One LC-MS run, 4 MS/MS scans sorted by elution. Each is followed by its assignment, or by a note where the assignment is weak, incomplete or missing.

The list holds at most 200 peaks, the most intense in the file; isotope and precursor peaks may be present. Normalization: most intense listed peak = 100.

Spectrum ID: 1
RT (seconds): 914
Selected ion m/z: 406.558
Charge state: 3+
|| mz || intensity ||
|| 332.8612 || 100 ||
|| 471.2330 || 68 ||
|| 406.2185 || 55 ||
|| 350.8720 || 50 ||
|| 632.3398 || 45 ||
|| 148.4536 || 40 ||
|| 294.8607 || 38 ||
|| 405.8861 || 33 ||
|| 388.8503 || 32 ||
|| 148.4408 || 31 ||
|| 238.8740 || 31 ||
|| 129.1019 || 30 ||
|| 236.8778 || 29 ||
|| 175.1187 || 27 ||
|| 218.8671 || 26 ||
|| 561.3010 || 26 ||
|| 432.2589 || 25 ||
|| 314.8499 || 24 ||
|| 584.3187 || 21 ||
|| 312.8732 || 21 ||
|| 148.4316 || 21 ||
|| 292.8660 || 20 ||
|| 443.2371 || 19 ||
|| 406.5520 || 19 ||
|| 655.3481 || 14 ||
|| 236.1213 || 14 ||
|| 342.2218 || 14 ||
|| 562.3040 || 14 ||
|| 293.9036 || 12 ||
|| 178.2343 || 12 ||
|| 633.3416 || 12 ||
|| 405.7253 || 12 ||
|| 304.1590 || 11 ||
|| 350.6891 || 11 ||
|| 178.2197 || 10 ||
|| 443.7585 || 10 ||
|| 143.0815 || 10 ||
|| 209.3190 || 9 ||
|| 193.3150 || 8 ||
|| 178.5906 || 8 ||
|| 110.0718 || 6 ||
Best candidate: ARNEIAEKER selected as M+2
Probability correct: 99%
Modifications: none | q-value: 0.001 | Measured neutral mass: 1216.652 Da (M+2 peak) | Order not fixed by the main ion series: A1-E4
Ion assignments: 175.1187 = y1+, 236.1213 = b4++, 304.1590 = y2+, 405.8861 = parent+++, 406.2185 = parent+++ isotope, 406.5520 = parent+++ 2nd isotope, 432.2589 = y3+, 443.2371 = a4+, 471.2330 = b4+, 561.3010 = y4+, 562.3040 = y4+ isotope, 584.3187 = b5+, 632.3398 = y5+, 633.3416 = y5+ isotope, 655.3481 = b6+

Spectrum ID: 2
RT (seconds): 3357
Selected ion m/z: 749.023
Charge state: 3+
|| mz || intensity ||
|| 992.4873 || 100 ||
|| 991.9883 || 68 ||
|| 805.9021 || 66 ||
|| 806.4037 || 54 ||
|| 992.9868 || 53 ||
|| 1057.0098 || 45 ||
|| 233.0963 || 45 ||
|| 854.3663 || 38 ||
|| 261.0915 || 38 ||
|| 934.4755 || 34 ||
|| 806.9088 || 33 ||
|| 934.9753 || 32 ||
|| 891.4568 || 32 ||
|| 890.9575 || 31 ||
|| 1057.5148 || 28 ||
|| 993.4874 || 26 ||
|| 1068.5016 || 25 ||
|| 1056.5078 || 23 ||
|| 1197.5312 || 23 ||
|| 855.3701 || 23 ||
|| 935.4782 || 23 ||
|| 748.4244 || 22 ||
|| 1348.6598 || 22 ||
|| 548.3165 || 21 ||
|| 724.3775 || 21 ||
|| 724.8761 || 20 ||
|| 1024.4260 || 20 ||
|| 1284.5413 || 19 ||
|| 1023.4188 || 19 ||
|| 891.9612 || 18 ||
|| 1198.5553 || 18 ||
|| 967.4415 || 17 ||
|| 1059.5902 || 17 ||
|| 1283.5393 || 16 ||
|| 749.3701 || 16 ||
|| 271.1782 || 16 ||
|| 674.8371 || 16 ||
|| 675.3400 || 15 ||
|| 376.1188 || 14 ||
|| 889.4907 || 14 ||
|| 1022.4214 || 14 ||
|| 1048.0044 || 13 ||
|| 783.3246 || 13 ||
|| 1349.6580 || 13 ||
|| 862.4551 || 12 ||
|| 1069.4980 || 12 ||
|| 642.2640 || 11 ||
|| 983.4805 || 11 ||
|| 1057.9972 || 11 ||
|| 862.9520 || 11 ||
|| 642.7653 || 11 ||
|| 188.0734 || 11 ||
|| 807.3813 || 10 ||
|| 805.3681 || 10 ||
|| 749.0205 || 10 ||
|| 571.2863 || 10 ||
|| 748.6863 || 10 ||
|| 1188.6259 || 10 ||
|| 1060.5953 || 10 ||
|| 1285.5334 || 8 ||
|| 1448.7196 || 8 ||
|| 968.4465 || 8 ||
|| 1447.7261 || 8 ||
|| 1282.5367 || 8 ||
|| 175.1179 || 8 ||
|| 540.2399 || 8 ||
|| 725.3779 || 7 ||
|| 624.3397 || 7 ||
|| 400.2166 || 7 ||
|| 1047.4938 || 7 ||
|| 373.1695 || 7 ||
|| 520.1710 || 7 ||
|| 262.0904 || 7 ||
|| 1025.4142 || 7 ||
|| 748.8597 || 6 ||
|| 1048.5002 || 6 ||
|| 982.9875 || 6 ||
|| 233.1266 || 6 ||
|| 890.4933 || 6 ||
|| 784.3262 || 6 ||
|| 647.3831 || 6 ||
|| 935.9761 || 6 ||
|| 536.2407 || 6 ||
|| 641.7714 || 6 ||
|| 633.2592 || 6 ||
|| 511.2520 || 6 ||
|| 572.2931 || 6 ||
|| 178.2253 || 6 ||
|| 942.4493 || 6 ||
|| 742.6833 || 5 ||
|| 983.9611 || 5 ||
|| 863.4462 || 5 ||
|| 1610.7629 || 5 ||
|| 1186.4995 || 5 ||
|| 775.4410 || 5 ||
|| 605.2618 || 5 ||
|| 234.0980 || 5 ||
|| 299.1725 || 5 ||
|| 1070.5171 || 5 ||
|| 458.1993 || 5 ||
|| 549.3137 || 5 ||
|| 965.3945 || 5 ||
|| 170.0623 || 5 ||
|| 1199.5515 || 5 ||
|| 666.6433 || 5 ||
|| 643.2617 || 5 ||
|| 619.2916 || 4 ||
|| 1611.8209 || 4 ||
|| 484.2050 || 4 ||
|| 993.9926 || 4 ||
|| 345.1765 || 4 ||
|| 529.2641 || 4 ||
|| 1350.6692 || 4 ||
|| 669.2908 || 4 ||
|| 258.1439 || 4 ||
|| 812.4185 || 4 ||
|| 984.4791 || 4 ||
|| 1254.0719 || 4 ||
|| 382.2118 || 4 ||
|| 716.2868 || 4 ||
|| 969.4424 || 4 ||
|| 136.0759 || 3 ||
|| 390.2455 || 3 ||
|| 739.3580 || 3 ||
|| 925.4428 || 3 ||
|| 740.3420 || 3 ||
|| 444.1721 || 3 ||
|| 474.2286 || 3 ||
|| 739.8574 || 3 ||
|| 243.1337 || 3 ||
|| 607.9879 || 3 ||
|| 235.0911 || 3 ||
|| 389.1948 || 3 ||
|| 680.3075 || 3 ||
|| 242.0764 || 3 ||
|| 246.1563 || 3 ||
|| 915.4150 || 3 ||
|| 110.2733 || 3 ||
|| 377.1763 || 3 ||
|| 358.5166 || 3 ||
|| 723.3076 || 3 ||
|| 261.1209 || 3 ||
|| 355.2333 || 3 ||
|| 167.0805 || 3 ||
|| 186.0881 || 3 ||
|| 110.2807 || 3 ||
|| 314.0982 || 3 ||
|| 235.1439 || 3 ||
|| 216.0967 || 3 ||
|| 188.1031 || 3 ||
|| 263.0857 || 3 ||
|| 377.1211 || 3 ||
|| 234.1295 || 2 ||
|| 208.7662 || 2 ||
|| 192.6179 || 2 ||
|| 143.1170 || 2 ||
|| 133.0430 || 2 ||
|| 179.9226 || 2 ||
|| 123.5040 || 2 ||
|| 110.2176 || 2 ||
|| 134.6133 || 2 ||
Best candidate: MEDSGIYVC[Carbamidomethyl]EGINQVGTSRK selected as M+2
Probability correct: 99%
Modifications: carbamidomethylation on C9 | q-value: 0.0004 | Measured neutral mass: 2244.047 Da (M+2 peak) | Order not fixed by the main ion series: G11-I12, G16-T17, S18-K20
Ion assignments: 133.0430 = C(cam) immonium, 136.0759 = Y immonium, 233.0963 = a2+, 234.0980 = a2+ isotope, 258.1439 = internal SGI, 261.0915 = b2+, 345.1765 = internal VGTS, 373.1695 = internal DSGI, 376.1188 = b3+, 377.1211 = b3+ isotope, 390.2455 = y3+, 520.1710 = b5+, 548.3165 = y5+, 605.2618 = a6+, 633.2592 = b6+, 647.3831 = y6+, 674.8371 = y12++, 675.3400 = y12++ isotope, 724.3775 = y13++, 724.8761 = y13++ isotope, 725.3779 = y13++ 2nd isotope, 742.6833 = parent-NH3+++, 775.4410 = y7+, 805.9021 = y14++, 806.4037 = y14++ isotope, 806.9088 = y14++ 2nd isotope, 862.4551 = y15++, 862.9520 = y15++ isotope, 863.4462 = y15++ 2nd isotope, 889.4907 = y8+, 890.4933 = y8+ isotope, 890.9575 = y16++, 891.4568 = y16++ isotope, 891.9612 = y16++ 2nd isotope, 934.4755 = y17++, 934.9753 = y17++ isotope, 935.4782 = y17++ 2nd isotope, 935.9761 = y17++ 3rd isotope, 982.9875 = y18-H2O++, 983.4805 = y18-NH3++, 991.9883 = y18++, 992.4873 = y18++ isotope, 992.9868 = y18++ 2nd isotope, 993.4874 = y18++ 3rd isotope, 1047.4938 = y19-H2O++, 1048.0044 = y19-NH3++, 1048.5002 = y19-NH3++ isotope, 1056.5078 = y19++, 1057.0098 = y19++ isotope, 1057.5148 = y19++ 2nd isotope, 1059.5902 = y10+, 1060.5953 = y10+ isotope, 1188.6259 = y11+, 1348.6598 = y12+, 1349.6580 = y12+ isotope, 1350.6692 = y12+ 2nd isotope, 1447.7261 = y13+, 1448.7196 = y13+ isotope

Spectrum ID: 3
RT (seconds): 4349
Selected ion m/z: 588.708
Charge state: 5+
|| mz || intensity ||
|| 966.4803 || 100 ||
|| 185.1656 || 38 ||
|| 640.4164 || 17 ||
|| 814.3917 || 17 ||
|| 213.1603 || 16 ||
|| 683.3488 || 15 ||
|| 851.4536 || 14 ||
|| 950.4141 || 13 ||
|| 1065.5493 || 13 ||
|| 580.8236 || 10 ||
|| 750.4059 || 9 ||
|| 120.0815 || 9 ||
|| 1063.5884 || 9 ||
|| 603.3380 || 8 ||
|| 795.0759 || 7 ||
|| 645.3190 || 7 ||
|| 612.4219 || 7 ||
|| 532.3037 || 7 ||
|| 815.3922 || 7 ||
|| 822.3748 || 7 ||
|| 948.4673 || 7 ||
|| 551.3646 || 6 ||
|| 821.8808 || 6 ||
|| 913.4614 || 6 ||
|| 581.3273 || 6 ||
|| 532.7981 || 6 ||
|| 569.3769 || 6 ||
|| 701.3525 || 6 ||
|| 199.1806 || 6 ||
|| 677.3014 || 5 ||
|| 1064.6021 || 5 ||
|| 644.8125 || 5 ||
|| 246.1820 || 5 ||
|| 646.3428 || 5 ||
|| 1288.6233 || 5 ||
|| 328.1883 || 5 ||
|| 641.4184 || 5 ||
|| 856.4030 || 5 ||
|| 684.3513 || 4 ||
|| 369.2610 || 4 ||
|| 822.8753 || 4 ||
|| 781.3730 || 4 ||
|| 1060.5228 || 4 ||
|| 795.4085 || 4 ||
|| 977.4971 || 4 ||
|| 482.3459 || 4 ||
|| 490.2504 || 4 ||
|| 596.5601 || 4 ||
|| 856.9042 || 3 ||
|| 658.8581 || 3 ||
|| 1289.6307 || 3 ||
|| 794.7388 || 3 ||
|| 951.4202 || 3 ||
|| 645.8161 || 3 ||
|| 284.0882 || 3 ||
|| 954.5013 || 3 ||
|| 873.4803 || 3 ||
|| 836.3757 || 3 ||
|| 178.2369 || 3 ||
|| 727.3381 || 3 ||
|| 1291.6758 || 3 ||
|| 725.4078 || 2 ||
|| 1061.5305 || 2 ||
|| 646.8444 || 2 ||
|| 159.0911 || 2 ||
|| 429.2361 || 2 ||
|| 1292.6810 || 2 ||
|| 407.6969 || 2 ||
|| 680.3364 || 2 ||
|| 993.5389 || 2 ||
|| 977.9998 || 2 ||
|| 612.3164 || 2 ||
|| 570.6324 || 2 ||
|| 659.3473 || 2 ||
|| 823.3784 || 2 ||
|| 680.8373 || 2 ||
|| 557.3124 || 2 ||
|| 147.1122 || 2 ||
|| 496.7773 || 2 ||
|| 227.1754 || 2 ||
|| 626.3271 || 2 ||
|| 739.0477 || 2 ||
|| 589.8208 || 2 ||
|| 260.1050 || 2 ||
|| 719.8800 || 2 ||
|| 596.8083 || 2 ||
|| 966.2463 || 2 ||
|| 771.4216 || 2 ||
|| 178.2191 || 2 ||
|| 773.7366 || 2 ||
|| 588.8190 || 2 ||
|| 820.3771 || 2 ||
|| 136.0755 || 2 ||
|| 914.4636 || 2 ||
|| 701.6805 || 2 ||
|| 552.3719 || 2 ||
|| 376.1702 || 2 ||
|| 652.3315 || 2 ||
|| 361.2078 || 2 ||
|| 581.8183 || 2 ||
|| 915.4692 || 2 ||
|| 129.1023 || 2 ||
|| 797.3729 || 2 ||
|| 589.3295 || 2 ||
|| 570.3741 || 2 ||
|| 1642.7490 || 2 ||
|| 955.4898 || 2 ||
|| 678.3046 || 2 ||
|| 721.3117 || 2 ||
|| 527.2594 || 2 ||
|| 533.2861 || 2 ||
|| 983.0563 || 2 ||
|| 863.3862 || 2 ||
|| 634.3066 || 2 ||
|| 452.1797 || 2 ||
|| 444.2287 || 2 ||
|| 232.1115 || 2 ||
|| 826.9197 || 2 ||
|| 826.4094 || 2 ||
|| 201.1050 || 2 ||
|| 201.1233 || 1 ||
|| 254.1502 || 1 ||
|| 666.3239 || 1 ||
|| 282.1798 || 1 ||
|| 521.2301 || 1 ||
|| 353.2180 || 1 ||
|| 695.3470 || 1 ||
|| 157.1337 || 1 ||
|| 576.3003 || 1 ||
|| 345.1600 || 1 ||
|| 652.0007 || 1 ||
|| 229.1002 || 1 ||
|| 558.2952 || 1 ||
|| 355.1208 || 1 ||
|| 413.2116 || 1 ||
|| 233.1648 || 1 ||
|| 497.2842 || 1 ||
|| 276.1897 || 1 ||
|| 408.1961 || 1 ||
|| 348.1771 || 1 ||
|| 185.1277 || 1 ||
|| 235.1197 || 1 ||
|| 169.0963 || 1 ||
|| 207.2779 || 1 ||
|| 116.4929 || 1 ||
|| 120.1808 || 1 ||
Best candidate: IAC[Carbamidomethyl]VLPALM[Oxidation]DGIQSHPHKPFYTIGEK selected as M+1
Probability correct: 50%
Next best: other (50%)
Measured neutral mass: 2938.504 Da (M+1 peak)
Ion assignments: 120.0815 = F immonium, 129.1023 = y1-H2O+, 136.0755 = Y immonium, 147.1122 = y1+, 157.1337 = a2+, 185.1277 = b2+, 345.1600 = b3+, 429.2361 = y4-NH3+, 444.2287 = b4+, 532.7981 = y9-H2O++, 533.2861 = y9-NH3++, 557.3124 = b5+, 652.0007 = y17+++, 652.3315 = y17+++ isotope, 658.8581 = y11++, 725.4078 = b7+, 794.7388 = y21+++, 795.0759 = y21+++ isotope, 795.4085 = y21+++ 2nd isotope, 826.4094 = y14-NH3++, 954.5013 = y8+, 977.4971 = y17++, 977.9998 = y17++ isotope, 1065.5493 = y9-NH3+

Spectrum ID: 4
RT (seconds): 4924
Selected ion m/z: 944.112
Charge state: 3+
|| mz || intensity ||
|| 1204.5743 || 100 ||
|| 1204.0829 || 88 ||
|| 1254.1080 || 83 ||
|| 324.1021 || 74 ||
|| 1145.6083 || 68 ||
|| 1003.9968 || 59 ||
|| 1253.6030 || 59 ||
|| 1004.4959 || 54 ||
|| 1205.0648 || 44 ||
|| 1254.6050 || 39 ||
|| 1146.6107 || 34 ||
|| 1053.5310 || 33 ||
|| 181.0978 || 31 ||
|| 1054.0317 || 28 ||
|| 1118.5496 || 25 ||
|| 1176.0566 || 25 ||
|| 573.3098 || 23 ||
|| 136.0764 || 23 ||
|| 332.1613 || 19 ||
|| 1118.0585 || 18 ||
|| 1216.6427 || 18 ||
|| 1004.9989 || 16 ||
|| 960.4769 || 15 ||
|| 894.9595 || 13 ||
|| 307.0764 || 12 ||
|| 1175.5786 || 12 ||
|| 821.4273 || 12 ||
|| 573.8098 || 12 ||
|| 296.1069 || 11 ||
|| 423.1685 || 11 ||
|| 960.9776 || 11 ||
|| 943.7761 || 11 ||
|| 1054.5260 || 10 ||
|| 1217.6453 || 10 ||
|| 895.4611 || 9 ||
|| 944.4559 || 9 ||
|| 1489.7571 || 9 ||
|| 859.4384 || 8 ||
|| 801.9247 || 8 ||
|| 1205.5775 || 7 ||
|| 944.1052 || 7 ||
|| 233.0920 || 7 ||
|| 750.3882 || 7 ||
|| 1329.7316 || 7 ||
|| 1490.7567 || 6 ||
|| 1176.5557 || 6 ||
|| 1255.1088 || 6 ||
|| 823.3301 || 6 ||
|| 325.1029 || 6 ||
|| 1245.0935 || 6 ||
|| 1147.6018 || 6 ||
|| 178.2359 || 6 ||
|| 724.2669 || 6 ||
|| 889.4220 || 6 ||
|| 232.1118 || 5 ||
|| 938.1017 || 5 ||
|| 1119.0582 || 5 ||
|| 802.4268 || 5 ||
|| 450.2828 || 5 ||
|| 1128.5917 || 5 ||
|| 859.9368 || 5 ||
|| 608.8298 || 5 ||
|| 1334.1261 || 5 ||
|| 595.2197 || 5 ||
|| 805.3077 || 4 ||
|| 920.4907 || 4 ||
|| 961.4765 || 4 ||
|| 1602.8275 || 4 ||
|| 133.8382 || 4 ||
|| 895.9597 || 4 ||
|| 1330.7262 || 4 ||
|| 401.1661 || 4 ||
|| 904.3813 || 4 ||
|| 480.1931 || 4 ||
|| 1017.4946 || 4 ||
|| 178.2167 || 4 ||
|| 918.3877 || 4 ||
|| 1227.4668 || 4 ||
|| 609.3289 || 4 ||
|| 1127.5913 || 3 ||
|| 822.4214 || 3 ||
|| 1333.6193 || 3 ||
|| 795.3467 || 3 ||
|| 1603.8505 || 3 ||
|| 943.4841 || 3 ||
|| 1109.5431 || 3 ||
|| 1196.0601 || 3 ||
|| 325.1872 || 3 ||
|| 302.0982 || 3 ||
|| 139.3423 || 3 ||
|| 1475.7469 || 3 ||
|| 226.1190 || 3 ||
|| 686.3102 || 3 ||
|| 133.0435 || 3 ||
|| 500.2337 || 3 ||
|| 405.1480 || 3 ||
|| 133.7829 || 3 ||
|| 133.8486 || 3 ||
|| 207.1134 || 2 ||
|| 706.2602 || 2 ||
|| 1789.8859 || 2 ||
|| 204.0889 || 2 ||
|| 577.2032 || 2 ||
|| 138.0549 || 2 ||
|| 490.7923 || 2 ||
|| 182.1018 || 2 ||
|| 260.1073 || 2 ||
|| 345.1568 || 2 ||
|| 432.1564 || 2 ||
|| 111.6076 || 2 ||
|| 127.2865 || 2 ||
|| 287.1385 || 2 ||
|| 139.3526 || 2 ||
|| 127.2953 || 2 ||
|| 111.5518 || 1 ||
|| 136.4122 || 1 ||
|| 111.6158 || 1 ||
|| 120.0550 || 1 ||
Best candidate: YC[Carbamidomethyl]VGDEVSMADLC[Carbamidomethyl]LAPQVANADRFK selected as M+1
Probability correct: 99%
Modifications: carbamidomethylation on C2 and carbamidomethylation on C13 | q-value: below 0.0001 | Measured neutral mass: 2829.314 Da (M+1 peak) | Order not fixed by the main ion series: P16-Q17, N20-D22, R23-K25
Ion assignments: 133.0435 = C(cam) immonium, 136.0764 = Y immonium, 226.1190 = internal PQ, 232.1118 = internal C[Carbamidomethyl]V-CO, 260.1073 = internal C[Carbamidomethyl]V, 296.1069 = a2+, 302.0982 = internal GDE, 324.1021 = b2+, 325.1029 = b2+ isotope, 325.1872 = internal PQV, 345.1568 = internal C[Carbamidomethyl]LA, 401.1661 = internal VGDE, 423.1685 = b3+, 432.1564 = internal C[Carbamidomethyl]VGD, 450.2828 = y3+, 480.1931 = b4+, 573.3098 = y10++, 573.8098 = y10++ isotope, 577.2032 = b5-H2O+, 595.2197 = b5+, 608.8298 = y11++, 609.3289 = y11++ isotope, 706.2602 = b6-H2O+, 724.2669 = b6+, 750.3882 = y6+, 801.9247 = y14++, 802.4268 = y14++ isotope, 805.3077 = b7-H2O+, 821.4273 = y7+, 823.3301 = b7+, 859.4384 = y15++, 859.9368 = y15++ isotope, 889.4220 = y24+++, 894.9595 = y16++, 895.4611 = y16++ isotope, 895.9597 = y16++ 2nd isotope, 920.4907 = y8+, 938.1017 = parent-NH3+++, 943.7761 = parent+++, 944.1052 = parent+++ isotope, 960.4769 = y17++, 960.9776 = y17++ isotope, 961.4765 = y17++ 2nd isotope, 1003.9968 = y18++, 1004.4959 = y18++ isotope, 1004.9989 = y18++ 2nd isotope, 1053.5310 = y19++, 1054.0317 = y19++ isotope, 1054.5260 = y19++ 2nd isotope, 1109.5431 = y20-NH3++, 1118.0585 = y20++, 1127.5913 = y10-H2O+, 1128.5917 = y10-NH3+, 1145.6083 = y10+, 1146.6107 = y10+ isotope, 1175.5786 = y21++, 1204.0829 = y22++, 1204.5743 = y22++ isotope, 1216.6427 = y11+, 1217.6453 = y11+ isotope, 1227.4668 = b11+, 1245.0935 = y23-NH3++, 1253.6030 = y23++, 1254.1080 = y23++ isotope, 1254.6050 = y23++ 2nd isotope, 1255.1088 = y23++ 3rd isotope, 1329.7316 = y12+, 1330.7262 = y12+ isotope, 1333.6193 = y24++, 1334.1261 = y24++ isotope, 1489.7571 = y13+, 1490.7567 = y13+ isotope, 1602.8275 = y14+

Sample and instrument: Proteolytic enzyme: trypsin. Run on Orbitrap Fusion Lumos, fragmented with HCD.